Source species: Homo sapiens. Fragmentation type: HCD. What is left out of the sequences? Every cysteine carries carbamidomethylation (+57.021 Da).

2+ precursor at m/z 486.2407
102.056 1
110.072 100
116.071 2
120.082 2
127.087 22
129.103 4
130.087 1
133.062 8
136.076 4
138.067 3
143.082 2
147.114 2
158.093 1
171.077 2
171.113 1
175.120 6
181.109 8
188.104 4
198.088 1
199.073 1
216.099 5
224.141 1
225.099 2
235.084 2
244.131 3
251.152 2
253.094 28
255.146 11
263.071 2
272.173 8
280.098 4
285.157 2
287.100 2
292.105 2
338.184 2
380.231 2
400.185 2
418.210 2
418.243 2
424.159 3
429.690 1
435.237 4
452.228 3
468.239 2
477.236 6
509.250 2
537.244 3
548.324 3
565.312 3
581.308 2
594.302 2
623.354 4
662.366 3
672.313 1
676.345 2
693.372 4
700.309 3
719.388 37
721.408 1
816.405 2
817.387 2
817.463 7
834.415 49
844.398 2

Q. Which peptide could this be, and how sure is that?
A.
  HDGNLYPR [99%]

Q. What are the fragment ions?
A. {"110.072": "imm H", "136.076": "imm Y", "158.093": "y1-17", "175.120": "y1", "225.099": "a2", "235.084": "b2-18", "253.094": "b2", "255.146": "y2-17", "272.173": "y2", "285.157": "internal GNL", "287.100": "internal DGN", "292.105": "b3-18", "400.185": "internal DGNL", "418.210": "y3-17", "424.159": "b4", "435.237": "y3", "477.236": "precursor-18(2+)", "509.250": "a5", "537.244": "b5", "548.324": "y4", "662.366": "y5", "672.313": "a6", "700.309": "b6", "719.388": "y6", "816.405": "y7-18", "817.387": "y7-17", "834.415": "y7"}

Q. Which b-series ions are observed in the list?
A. b2, b4, b5 and b6.

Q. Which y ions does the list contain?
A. y1, y2, y3, y4, y5, y6 and y7.